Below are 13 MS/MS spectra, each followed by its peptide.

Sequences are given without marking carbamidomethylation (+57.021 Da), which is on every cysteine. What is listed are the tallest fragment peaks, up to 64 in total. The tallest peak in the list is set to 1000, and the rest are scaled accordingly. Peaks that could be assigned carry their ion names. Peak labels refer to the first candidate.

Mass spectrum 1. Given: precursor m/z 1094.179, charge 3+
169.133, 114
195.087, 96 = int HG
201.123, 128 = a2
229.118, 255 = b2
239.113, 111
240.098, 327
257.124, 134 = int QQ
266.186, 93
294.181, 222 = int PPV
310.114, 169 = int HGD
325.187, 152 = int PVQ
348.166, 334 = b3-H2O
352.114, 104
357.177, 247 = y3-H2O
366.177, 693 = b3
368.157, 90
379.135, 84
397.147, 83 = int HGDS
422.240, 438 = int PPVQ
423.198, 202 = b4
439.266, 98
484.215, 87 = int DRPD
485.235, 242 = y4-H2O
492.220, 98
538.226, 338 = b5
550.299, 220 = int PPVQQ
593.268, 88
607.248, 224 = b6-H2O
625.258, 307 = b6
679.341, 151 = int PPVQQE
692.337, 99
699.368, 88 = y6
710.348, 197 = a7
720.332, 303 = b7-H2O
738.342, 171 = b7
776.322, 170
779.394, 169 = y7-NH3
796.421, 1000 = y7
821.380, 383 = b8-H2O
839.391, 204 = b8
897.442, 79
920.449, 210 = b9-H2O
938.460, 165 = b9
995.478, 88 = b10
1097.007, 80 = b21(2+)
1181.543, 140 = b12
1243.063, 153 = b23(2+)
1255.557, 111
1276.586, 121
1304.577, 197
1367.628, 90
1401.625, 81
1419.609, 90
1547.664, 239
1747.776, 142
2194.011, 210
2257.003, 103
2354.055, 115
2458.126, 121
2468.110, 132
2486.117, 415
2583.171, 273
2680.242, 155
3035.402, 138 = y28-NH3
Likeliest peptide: DLHGDSITVGADGEKVDRPDDYEPPVQQEV
Posterior probability: 0.90
Molecular formula: C139H214N38O54 | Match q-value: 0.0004 | Protein: Small ribosomal subunit protein eS1 (rps-3A, P48154)

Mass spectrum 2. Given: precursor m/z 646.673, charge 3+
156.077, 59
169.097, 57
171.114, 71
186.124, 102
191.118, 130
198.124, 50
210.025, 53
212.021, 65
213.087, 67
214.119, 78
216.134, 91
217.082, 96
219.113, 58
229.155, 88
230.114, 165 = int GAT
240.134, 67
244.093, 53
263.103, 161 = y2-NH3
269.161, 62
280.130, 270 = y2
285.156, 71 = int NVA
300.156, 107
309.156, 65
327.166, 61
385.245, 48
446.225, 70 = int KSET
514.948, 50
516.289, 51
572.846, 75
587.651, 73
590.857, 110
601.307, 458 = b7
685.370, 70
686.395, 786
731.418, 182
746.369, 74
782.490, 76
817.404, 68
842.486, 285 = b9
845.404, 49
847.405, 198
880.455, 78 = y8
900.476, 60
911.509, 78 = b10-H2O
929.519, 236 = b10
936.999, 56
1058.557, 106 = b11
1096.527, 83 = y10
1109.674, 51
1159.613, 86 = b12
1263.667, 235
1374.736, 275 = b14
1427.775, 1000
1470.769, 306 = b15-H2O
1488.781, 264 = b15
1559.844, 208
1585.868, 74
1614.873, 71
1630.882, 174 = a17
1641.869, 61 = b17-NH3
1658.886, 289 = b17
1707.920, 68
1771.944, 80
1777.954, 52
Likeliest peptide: TGRGATGIKSETSKNVAFN
Posterior probability: 0.90
Molecular formula: C81H136N26O29 | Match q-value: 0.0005 | Protein: NADH dehydrogenase [ubiquinone] 1 alpha subcomplex subunit 9, mitochondrial (nduf-9, Q9N3H3)

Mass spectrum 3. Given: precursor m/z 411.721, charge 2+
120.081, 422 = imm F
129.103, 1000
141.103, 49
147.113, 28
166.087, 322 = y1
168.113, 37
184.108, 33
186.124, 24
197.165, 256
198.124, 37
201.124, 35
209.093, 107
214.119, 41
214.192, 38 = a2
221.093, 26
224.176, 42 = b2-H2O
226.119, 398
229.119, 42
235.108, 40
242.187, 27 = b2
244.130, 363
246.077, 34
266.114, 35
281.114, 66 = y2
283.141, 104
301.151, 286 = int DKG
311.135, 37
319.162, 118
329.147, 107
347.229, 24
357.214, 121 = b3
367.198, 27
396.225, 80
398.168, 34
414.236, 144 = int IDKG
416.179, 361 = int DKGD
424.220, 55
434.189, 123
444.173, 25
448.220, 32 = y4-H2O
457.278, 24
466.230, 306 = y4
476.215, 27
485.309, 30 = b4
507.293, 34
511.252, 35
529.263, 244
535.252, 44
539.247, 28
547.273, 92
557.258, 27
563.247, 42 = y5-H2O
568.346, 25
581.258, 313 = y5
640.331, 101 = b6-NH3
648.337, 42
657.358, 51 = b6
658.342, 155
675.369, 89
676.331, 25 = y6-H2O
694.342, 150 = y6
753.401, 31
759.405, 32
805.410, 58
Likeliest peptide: KIDKGDF
Posterior probability: 0.99
Molecular formula: C37H59N9O12 | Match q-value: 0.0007 | Protein: WD_REPEATS_REGION domain-containing protein (pwp-1, Q9NAQ2)

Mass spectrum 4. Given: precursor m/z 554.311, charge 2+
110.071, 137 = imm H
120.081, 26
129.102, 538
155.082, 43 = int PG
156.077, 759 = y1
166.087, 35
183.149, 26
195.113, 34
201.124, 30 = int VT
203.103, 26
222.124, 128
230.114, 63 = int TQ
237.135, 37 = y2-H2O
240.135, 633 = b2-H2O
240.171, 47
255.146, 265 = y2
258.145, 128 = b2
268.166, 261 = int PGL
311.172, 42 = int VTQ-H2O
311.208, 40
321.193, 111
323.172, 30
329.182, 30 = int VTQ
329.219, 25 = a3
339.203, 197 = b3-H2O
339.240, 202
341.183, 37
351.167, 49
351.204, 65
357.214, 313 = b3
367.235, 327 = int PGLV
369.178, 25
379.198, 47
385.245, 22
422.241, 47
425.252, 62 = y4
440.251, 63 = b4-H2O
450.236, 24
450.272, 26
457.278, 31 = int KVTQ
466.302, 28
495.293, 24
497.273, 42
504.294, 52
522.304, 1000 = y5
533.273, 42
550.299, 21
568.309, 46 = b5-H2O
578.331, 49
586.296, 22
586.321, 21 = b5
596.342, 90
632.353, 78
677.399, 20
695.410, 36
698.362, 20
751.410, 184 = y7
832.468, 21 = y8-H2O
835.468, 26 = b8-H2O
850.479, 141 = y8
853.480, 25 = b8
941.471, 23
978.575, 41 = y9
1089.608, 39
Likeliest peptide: EKVTQPGLVH
Posterior probability: 0.99
Molecular formula: C49H82N14O15 | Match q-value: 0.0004 | Protein: Peptidase M16 N-terminal domain-containing protein (ucr-2.3, Q9TZ33)

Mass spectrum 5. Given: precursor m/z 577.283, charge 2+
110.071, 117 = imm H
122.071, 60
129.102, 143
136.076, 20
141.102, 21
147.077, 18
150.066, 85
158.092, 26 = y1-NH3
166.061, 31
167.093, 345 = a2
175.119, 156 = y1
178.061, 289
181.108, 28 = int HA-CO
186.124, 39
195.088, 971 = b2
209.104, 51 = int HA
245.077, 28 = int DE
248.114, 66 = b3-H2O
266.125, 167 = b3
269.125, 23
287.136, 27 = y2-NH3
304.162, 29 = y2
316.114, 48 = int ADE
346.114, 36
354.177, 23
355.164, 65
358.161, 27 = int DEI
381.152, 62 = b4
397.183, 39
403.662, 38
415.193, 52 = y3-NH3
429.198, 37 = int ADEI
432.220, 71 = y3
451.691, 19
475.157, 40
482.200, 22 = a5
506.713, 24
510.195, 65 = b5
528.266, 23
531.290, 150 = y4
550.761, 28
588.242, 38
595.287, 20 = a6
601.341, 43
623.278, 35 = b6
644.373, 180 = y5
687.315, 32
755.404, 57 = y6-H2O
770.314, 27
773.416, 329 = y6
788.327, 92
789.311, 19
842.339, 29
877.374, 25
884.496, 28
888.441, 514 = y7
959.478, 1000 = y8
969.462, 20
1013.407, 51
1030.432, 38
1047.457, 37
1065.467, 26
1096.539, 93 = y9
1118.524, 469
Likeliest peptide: GHADEIVQER
Posterior probability: 0.99
Molecular formula: C47H76N16O18 | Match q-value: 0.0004 | Protein: T-complex protein 1 subunit alpha (cct-1, P41988)

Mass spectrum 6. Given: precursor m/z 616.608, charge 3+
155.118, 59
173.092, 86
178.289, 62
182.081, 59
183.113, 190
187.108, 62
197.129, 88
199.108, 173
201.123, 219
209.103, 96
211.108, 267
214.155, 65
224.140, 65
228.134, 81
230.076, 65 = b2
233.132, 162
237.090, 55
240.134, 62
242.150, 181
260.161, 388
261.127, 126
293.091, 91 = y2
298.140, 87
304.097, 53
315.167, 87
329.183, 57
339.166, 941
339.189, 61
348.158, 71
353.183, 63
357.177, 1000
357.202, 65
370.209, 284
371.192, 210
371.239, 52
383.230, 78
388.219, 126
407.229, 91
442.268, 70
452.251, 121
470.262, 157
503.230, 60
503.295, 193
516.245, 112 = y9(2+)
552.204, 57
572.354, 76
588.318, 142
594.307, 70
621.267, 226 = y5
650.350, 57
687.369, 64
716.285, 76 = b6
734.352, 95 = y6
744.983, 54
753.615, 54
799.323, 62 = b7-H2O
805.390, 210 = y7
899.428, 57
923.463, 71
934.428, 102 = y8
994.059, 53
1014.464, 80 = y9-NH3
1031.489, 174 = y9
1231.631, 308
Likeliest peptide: DNKDNETPEAIKEACN
Posterior probability: 0.90
Molecular formula: C73H118N22O32S | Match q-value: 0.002 | Protein: Heat shock protein hsp-6 (hsp-6, P11141)

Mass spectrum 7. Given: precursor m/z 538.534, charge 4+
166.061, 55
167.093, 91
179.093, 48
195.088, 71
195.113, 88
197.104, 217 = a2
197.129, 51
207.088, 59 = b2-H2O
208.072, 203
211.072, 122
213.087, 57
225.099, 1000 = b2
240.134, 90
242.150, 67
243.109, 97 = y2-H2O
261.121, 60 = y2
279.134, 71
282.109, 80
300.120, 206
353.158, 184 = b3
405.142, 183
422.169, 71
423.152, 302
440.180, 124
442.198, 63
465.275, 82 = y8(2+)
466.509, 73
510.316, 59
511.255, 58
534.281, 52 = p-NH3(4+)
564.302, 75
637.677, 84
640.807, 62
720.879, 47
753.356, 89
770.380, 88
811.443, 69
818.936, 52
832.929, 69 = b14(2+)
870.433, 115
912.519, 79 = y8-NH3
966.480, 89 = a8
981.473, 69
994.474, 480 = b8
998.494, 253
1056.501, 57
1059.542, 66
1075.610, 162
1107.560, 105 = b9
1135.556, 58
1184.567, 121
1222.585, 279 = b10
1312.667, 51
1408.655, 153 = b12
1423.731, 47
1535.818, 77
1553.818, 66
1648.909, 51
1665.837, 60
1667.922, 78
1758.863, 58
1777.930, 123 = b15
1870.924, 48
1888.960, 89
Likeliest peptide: SHQLERNEIDGEKKIIQN
Posterior probability: 0.99
Molecular formula: C90H151N29O32 | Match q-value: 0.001 | Protein: Peptidase M24 domain-containing protein (CELE_W08E12.7, Q9N5B3)

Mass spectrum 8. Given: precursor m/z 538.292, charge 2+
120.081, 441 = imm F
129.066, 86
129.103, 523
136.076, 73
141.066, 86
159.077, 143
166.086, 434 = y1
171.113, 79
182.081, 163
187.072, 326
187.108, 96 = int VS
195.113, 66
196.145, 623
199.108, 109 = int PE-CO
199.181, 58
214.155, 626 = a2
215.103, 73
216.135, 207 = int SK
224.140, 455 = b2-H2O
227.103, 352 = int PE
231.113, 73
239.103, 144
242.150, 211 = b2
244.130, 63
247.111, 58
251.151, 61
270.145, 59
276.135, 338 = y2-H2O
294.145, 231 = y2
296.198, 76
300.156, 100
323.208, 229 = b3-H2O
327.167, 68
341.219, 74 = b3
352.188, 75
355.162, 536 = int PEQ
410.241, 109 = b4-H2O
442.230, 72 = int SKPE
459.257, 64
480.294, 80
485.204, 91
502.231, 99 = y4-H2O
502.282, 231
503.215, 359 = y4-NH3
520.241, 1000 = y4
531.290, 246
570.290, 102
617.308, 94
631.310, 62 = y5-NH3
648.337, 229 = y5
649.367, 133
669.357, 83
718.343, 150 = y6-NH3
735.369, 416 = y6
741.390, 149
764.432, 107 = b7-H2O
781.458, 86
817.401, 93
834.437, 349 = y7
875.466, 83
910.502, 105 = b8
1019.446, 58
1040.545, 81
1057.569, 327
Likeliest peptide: QLVSKPEQF
Posterior probability: 0.99
Molecular formula: C49H78N12O15 | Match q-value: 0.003 | Protein: Probable isocitrate dehydrogenase [NAD] subunit beta, mitochondrial (idhb-1, Q93353)

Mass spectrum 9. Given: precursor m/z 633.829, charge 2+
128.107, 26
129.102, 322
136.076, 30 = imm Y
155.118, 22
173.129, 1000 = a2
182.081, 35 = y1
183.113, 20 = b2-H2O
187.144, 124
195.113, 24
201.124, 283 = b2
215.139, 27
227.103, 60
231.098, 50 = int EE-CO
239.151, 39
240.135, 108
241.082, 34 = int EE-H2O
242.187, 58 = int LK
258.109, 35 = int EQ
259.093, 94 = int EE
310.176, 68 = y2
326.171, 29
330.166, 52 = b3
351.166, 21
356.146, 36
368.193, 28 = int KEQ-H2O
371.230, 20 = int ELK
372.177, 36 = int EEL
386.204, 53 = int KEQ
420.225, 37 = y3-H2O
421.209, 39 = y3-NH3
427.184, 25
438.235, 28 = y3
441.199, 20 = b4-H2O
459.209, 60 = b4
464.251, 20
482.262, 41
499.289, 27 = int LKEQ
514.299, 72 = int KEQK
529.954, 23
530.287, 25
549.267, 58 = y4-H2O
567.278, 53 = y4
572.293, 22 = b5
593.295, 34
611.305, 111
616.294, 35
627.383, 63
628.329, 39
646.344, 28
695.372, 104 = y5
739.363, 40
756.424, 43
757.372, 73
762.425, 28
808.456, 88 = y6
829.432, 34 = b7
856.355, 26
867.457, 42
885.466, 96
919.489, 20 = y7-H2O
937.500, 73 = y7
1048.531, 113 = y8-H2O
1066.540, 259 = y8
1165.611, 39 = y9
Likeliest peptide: TVEELKEQKY
Posterior probability: 0.90
Molecular formula: C56H91N13O20 | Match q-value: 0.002 | Protein: Vitellogenin-6 (vit-6, P18948)

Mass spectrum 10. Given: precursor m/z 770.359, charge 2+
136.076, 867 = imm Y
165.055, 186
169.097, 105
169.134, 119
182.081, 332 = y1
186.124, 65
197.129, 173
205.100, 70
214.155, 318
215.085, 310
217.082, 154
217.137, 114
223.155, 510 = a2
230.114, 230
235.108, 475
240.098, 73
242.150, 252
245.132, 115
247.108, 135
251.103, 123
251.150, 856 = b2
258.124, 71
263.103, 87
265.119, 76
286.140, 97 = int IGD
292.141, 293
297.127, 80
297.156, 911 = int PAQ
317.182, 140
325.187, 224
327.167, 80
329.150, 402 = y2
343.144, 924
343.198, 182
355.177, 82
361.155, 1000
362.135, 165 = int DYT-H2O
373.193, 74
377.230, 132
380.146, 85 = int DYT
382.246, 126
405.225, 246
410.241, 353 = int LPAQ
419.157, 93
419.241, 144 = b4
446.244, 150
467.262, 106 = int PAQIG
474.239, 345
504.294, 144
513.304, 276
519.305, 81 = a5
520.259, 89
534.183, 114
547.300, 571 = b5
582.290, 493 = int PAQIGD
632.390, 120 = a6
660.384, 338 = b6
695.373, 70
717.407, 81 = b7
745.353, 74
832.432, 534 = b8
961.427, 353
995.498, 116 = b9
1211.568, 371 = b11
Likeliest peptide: HLPAQIGDYTDFY
Posterior probability: 0.99
Molecular formula: C72H98N16O22 | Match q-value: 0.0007 | Protein: Fumarylacetoacetase (fah-1, Q94272)

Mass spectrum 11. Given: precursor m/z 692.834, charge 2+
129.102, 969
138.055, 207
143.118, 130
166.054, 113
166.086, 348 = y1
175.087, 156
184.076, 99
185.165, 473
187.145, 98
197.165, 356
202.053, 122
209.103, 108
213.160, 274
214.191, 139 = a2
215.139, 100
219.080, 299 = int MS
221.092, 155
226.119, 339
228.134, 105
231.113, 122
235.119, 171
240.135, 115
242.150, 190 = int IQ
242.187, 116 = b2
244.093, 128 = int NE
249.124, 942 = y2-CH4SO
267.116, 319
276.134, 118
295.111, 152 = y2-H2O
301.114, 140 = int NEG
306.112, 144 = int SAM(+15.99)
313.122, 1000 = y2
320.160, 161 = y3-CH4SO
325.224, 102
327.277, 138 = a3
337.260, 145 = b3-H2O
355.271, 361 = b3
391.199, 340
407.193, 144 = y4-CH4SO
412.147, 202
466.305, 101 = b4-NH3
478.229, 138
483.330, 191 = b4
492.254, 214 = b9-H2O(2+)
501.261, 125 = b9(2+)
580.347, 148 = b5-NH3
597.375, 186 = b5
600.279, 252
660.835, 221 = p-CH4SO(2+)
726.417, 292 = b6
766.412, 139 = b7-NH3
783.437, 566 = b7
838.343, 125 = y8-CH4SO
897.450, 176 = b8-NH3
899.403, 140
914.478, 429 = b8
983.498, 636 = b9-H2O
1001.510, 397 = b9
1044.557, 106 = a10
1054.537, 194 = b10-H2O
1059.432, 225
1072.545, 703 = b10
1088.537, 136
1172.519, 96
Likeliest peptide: KIIQNEGMSAM(+15.99)F
Posterior probability: 0.99
Molecular formula: C59H97N15O19S2 | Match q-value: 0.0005 | Protein: ADP/ATP translocase (ant-1.1, O45865)

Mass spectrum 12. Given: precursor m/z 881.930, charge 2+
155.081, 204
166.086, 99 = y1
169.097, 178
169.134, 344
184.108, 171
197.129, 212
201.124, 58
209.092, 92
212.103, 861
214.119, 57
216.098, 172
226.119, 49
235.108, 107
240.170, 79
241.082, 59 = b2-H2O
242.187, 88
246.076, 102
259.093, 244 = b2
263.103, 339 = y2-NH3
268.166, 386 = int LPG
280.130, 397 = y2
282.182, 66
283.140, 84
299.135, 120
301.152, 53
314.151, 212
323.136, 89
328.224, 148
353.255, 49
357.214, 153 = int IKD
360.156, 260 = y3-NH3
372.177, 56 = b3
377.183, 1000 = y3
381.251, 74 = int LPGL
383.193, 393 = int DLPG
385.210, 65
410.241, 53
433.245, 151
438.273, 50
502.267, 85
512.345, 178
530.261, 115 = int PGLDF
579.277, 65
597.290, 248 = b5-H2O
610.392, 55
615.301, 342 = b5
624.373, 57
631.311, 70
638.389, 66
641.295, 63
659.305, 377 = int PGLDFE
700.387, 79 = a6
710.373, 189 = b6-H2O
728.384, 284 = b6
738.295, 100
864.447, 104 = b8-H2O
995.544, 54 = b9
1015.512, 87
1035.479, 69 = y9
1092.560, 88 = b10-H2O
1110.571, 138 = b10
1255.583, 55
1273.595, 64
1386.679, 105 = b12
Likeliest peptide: EEIKDLPGLDFEPNF
Posterior probability: 0.99
Molecular formula: C81H119N17O27 | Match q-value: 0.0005 | Protein: Serine carboxypeptidase ctsa-1.1 (ctsa-1.1, P52717)

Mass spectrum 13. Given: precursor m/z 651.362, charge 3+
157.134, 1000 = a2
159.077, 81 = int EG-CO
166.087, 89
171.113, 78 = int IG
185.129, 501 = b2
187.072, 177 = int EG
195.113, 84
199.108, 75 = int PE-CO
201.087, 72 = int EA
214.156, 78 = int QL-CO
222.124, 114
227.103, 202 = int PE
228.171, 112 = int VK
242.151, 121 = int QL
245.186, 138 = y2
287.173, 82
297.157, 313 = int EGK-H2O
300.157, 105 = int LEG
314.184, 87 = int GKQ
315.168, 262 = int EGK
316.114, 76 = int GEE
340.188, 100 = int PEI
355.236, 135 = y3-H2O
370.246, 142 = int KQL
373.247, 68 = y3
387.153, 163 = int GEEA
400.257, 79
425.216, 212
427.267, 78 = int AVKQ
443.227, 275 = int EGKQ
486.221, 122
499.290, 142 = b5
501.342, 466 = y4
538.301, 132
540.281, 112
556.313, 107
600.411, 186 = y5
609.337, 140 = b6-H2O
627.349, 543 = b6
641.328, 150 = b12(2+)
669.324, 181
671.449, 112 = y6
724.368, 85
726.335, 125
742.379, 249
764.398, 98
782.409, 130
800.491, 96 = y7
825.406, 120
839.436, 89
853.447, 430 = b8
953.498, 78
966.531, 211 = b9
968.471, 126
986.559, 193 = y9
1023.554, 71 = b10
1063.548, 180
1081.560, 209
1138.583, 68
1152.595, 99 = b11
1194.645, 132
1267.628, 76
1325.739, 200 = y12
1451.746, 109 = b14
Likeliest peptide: ALEGKQPEIGEEAVKQLL
Posterior probability: 0.99
Molecular formula: C86H146N22O29 | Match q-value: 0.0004

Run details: Biological source: Caenorhabditis elegans. For digestion, chymotrypsin was used.